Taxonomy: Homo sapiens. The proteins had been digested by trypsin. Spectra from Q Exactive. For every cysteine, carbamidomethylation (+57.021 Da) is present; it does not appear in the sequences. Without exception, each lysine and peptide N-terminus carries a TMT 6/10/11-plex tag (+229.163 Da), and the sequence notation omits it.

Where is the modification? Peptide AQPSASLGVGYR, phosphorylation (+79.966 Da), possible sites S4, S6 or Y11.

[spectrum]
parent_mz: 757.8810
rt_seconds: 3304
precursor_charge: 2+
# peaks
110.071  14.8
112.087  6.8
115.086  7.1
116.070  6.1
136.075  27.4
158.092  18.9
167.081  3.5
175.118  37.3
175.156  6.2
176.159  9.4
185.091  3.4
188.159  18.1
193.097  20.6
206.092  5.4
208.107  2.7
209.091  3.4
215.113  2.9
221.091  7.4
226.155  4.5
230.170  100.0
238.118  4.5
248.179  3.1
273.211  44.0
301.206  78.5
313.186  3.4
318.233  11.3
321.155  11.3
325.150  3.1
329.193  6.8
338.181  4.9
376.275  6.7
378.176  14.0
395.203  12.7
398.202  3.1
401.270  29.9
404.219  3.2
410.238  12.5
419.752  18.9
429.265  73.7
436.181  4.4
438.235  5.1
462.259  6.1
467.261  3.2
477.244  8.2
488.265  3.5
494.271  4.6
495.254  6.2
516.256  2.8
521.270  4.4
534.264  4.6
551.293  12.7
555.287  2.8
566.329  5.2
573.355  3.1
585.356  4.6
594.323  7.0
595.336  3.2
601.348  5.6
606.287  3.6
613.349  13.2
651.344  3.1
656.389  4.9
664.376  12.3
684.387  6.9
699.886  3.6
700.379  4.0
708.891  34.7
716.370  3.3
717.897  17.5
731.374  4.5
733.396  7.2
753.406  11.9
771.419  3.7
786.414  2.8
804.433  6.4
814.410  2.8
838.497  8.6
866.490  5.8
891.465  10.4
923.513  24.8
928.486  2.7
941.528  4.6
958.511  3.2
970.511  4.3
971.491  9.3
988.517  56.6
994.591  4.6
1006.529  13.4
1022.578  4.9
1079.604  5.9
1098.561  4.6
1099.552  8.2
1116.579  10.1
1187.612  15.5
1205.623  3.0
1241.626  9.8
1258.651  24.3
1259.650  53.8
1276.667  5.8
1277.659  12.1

Take b(4) at 613.349 and b(5) at 684.387: this evidence fits S6 and not S4. S6 fits y(3) at 395.203, y(5) at 551.293 and y(6) at 664.376; the alternative, Y11, fails to. The site is S6: AQPSAS[Phospho]LGVGYR.

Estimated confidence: 0.99
Explained peaks:
y(1) 175.118
y(2) 338.181
y(3) 395.203
y(4) 494.271
y(5) 551.293
y(6) 664.376
b(1) 301.206
b(2) 429.265
b(4) 613.349
b(5) 684.387
y(1)-NH3 158.092
y(2)-NH3 321.155
y(3)-NH3 378.176
y(4)-NH3 477.244
y(5)-NH3 534.264
y(7)-H3PO4 733.396
y(8)-H3PO4 804.433
y(9)-H3PO4 891.465
y(10)-H3PO4 988.517
y(11)-H3PO4 1116.579
b(4)-H2O 595.336
b(6)-H3PO4 753.406
b(7)-H3PO4 866.490
b(8)-H3PO4 923.513
b(9)-H3PO4 1022.578
b(10)-H3PO4 1079.604
a(1) 273.211
a(2) 401.270
a(4) 585.356
a(5) 656.389
prec-H3PO4^2 708.891
int. PS-H2O 167.081
int. PS 185.091
int. GY-CO 193.097
int. GY 221.091
imm R-NH3 112.087
imm Y 136.075
cleaved tag 230.170